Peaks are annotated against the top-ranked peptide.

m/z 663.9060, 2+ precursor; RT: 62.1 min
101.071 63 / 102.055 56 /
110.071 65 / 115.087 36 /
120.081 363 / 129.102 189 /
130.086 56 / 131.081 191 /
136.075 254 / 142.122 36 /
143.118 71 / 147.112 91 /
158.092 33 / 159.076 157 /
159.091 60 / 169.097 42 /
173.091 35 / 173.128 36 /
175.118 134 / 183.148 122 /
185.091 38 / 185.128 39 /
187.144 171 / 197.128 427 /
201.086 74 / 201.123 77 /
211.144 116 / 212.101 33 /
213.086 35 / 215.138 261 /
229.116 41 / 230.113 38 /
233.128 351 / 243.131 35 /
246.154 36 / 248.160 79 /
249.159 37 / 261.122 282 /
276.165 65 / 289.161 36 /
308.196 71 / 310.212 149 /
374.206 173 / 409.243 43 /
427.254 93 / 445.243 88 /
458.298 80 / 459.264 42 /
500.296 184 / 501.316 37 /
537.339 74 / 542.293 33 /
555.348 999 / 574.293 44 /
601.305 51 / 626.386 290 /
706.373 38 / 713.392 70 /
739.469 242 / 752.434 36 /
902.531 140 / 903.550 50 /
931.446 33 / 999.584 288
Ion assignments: 147.11 -> y1 +K | 248.16 -> y2 +T | 458.30 -> y4 +PI | 555.35 -> y5 +P | 626.39 -> y6 +A | 739.47 -> y7 +L | 902.53 -> y8 +Y | 999.58 -> y9 +P | 500.30 -> y9 2+ | 215.14 -> b2 +IT | 129.10 -> y1-H2O | 130.09 -> y1-NH3 | 537.34 -> y5-H2O | 197.13 -> b2-H2O | 310.21 -> b3-H2O | 187.14 -> a2 | 169.10 -> internal-AP | 183.15 -> internal-LP-CO | 185.13 -> internal-LA | 211.14 -> internal-LP | 233.13 -> internal-PY-CO | 261.12 -> internal-PY | 308.20 -> internal-PPI | 374.21 -> internal-LPY | 409.24 -> internal-PPIT | 445.24 -> internal-PYLA | 542.29 -> internal-PYLAP | 136.08 -> imm Y
Best match: ITLPYLAPPITK
Estimated confidence: 99%
Modifications: none; Bonds covered: 9 of 11; Organism: Phaeodactylum tricornutum

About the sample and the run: Sampled organism(s): Phaeodactylum tricornutum. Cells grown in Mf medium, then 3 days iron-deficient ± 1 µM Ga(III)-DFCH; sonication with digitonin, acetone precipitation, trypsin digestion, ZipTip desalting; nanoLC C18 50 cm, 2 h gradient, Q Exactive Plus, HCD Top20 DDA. Sample details: material: cells. Digestion enzyme: trypsin. The peptides were measured on Q Exactive Plus.